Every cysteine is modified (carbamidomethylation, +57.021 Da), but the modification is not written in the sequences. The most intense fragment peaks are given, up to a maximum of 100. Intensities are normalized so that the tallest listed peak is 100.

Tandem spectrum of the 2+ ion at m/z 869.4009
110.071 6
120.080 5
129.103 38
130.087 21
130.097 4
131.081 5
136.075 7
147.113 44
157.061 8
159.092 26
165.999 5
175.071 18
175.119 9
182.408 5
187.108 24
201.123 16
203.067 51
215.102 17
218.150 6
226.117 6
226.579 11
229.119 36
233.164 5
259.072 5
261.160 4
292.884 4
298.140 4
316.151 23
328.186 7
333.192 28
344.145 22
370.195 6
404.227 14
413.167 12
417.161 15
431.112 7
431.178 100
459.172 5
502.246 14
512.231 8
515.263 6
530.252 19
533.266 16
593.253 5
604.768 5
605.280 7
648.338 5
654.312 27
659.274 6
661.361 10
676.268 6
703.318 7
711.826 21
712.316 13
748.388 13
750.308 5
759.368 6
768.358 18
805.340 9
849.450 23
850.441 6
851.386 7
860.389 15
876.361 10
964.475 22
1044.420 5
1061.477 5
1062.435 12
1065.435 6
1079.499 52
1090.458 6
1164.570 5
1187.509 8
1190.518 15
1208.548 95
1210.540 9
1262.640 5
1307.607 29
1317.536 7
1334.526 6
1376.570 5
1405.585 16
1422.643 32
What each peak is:
147.113,y1 +K
333.192,y2 +W
404.227,y3 +A
533.266,y4 +E
661.361,y5 +K
748.388,y6 +S
849.450,y7 +T
964.475,y8 +D
1079.499,y9 +D
1208.548,y10 +E
604.768,y10++
1307.607,y11 +V
654.312,y11++
1422.643,y12 +D
711.826,y12++
768.358,y13++ +I
203.067,b2 +SD
316.151,b3 +I
431.178,b4 +D
530.252,b5 +V
1405.585,b13
129.103,y1-H2O
130.087,y1-NH3
515.263,y4-H2O
1061.477,y9-H2O
1190.518,y10-H2O
703.318,y12-NH3++
759.368,y13-H2O++
298.140,b3-H2O
413.167,b4-H2O
512.231,b5-H2O
1187.509,b11-H2O
1317.536,b12-NH3
659.274,b12-NH3++
175.071,a2
860.389,p-H2O++
187.108,int DV-CO
201.123,int DI-CO
215.102,int DV
229.119,int DI
328.186,int IDV
344.145,int DID
459.172,int DVED
159.092,immonium W
Interpretation: SDIDVEDDTSKEAWK
Chance of being right: 99%
Lower-ranked matches: none close
Mods: none | Precursor error: +7.6 ppm | Matched intensity: 79% | Cleavages seen: 13 of 14 | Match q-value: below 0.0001 | Residues the ladder does not order: S1-D2

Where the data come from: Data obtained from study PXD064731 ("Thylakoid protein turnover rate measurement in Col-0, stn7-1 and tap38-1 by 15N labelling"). Sample: Arabidopsis thaliana. Sample conditions: strain: Col-0; genotype: wild type; treatment: 15N metabolic labelling. The peptides come from proteins digested with trypsin. Fragmentation was carried out by HCD, with Orbitrap Exploris 240 as the instrument.